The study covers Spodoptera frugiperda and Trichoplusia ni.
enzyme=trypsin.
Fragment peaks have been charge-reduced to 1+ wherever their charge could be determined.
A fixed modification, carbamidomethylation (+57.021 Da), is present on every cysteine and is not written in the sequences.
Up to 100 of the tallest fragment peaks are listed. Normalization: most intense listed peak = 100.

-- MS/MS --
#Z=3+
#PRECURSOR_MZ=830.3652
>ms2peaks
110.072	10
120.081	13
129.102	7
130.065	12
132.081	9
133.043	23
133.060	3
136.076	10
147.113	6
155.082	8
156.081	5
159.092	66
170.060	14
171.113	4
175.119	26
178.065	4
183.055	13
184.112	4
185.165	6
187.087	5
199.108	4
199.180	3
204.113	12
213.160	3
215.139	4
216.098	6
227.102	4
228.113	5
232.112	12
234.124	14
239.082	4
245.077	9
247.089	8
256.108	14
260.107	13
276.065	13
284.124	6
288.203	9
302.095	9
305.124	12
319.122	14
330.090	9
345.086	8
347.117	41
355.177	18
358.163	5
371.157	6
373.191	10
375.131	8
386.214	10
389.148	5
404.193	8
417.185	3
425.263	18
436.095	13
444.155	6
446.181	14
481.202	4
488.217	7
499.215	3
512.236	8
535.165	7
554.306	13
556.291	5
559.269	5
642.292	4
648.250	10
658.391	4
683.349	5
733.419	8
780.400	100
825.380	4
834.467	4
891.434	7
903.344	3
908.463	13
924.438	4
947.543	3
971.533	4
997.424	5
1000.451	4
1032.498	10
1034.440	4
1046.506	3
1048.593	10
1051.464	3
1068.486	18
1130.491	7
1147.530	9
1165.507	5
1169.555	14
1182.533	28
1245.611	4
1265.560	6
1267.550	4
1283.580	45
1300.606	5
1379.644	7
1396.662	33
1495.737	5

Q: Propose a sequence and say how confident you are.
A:
1. WCVLCDCVLTNCQPEEHLR: 99%

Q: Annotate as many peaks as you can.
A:
H immonium	110.072
C(cam) immonium	133.043
W immonium	159.092
y1	175.119
internal VL-CO	185.165
internal PE-CO	199.108
internal VL	213.160
internal LT	215.139
internal TN	216.098
internal PE	227.102
internal CV-CO	232.112
internal CV	260.107
internal CD	276.065
y2	288.203
a2	319.122
b2	347.117
internal CVL	373.191
internal DCV	375.131
internal LCD	389.148
y3	425.263
internal CDC	436.095
b3	446.181
internal VLCD	488.217
internal CDCV	535.165
y4	554.306
b4	559.269
y10(2+)	642.292
y5	683.349
y6	780.400
y7-NH3	891.434
y7	908.463
y8-NH3	1051.464
y8	1068.486
y9-NH3	1165.507
y9	1182.533
y10-H2O	1265.560
y10	1283.580
y11-NH3	1379.644
y11	1396.662
y12	1495.737

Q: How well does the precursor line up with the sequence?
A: The theoretical m/z is 830.3658, which gives an error of -0.7 ppm.

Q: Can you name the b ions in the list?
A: b2, b3 and b4.

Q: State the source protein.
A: Uncharacterized protein LOC118270264 (LOC118270264, A0A9R0D6B1, Spodoptera frugiperda), residues 318 to 336; it is shared, with other genes numbering 1.